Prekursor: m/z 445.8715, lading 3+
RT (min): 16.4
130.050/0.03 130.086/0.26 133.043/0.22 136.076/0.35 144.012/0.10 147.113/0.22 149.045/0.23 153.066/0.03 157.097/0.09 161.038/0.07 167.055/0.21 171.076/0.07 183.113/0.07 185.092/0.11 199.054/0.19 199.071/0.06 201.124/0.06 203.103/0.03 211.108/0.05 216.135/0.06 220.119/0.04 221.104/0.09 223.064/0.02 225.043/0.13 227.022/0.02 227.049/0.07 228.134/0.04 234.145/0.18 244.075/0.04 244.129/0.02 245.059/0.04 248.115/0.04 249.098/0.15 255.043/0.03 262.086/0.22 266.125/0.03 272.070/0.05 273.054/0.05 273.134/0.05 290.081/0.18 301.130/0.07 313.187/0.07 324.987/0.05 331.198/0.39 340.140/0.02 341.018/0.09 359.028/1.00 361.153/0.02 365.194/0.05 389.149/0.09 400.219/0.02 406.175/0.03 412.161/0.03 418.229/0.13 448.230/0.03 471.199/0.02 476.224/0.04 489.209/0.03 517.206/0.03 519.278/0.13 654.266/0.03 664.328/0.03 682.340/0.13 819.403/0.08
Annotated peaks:
147.113 y1 +K
234.145 y2 +S
331.198 y3 +P
418.229 y4 +S
519.278 y5 +T
682.340 y6 +Y
819.403 y7 +H
290.081 b2 +C[+57.0215]E
389.149 b3 +V
517.206 b4 +Q
654.266 b5 +H
130.086 y1-NH3
216.135 y2-H2O
313.187 y3-H2O
157.097 y3-H2O++
400.219 y4-H2O
664.328 y6-H2O
272.070 b2-H2O
133.043 a1
262.086 a2
361.153 a3
489.209 a4
185.092 SP internal
228.134 VQ internal
266.125 QH internal
273.134 HY-CO internal
301.130 HY internal
365.194 VQH internal
136.076 Imm-Y
Peptide matches:
1) C[+57.0215]EVQHYTSPSK: 0.99
Monoisotopic mass: 1334.5925 Da; Precursor error: +0.1 ppm; Cleavages seen: 9 of 10; Neutral mass: 1334.593 Da

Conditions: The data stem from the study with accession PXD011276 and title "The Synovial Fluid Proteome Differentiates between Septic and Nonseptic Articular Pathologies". Sample: Equus caballus. The study profiles the equine synovial fluid proteome to find protein markers that separate septic from non-septic joint disease, and osteoarthritis from osteochondrosis. Synovial fluid from clinically diagnosed horses and from healthy abattoir joints was compared by label-free quantitative proteomics. The runs here cover the healthy, osteoarthritis and osteochondrosis groups. Recorded for this sample: material: synovial fluid; health: osteoarthritis; extract: ProteoMiner low-abundance protein enrichment, on-bead tryptic digest. Protein cleavage by trypsin. Instrument of acquisition: Q Exactive.